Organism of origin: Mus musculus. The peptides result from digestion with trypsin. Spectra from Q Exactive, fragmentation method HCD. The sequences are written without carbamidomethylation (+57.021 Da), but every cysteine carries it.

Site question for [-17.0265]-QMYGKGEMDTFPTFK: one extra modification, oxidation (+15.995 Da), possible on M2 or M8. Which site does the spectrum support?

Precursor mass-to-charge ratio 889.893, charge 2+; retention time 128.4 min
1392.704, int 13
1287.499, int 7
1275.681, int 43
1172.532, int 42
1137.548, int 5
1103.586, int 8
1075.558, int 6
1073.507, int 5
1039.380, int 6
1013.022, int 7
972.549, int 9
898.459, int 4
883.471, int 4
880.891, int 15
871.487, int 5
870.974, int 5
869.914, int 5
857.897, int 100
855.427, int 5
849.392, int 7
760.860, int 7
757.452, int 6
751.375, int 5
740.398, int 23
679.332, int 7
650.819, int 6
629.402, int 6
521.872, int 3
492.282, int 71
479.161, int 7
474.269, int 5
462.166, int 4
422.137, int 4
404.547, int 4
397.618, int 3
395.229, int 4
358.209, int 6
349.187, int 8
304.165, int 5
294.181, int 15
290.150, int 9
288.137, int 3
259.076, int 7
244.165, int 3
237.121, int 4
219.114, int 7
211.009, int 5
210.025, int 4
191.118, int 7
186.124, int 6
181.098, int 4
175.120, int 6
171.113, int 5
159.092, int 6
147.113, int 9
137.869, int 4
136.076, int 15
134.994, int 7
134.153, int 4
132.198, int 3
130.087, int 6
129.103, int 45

The modification resides on M2; written in full, [-17.0265]-QM[+15.9949]YGKGEMDTFPTFK. Evidence: b2 at 259.076, y13^2 at 760.860 and y10 at 1172.532. Fits M2. Does not fit M8.

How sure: 99%
Marked peaks: 147.113 [y1], 294.181 [y2], 395.229 [y3], 492.282 [y4], 740.398 [y6], 855.427 [y7], 1172.532 [y10], 650.819 [y11^2], 679.332 [y12^2], 760.860 [y13^2], 259.076 [b2], 422.137 [b3], 479.161 [b4], 1039.380 [b9], 1287.499 [b11], 129.103 [y1-H2O], 130.087 [y1-NH3], 474.269 [y4-H2O], 857.897 [p-CH4SO^2], 880.891 [p-H2O^2], 349.187 [internal YGK], 136.076 [imm Y]